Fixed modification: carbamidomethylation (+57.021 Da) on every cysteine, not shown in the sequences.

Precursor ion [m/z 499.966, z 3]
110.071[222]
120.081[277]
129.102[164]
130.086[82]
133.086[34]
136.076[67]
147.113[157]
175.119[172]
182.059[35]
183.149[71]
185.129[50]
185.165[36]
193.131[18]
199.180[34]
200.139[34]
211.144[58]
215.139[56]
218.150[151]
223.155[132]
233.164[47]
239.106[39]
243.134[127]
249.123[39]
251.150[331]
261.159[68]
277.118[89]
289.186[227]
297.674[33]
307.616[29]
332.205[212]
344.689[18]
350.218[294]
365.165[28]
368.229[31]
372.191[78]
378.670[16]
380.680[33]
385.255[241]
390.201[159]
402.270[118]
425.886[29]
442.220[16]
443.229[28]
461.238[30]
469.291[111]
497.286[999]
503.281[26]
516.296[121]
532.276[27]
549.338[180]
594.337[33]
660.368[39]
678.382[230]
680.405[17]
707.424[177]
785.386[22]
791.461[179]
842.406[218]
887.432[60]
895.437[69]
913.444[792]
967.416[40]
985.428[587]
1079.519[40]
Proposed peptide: HLVFPLLEFLAAK
Match probability: 99%
Mods: none
Calculated mass: 1496.8755 Da
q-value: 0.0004
Observed mass: 1496.876 Da
Assigned peaks:
  110.071 immonium H
  120.081 immonium F
  129.102 y1-18
  130.086 y1-17
  147.113 y1
  183.149 internal-PL-28
  185.129 internal-LA
  200.139 y2-18
  211.144 internal-PL
  215.139 internal-LE-28
  218.150 y2
  223.155 a2
  233.164 internal-FL-28
  243.134 internal-LE
  249.123 internal-EF-28
  251.150 b2
  261.159 internal-FL
  277.118 internal-EF
  289.186 y3
  297.674 b5(2+)
  332.205 b3-18
  350.218 b3
  372.191 internal-LEF-18
  390.201 internal-LEF
  402.270 y4
  461.238 internal-EFLA
  469.291 a4
  497.286 b4
  503.281 internal-LLEF
  549.338 y5
  594.337 b5
  660.368 y6-18
  678.382 y6
  707.424 b6
  791.461 y7

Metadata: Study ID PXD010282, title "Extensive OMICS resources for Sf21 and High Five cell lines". The study covers Spodoptera frugiperda and Trichoplusia ni. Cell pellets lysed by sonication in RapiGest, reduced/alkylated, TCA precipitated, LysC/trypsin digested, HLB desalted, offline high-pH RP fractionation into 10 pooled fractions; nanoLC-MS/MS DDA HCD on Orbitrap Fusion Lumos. Sample conditions: strain: Sf21; material: cells; extract: tryptic peptides, high pH reversed-phase prefractionated; method: MaxQuant Andromeda peak list, HCD FTMS. Digested with trypsin. Fragment m/z values are singly charged equivalents where a charge could be assigned, and as recorded otherwise.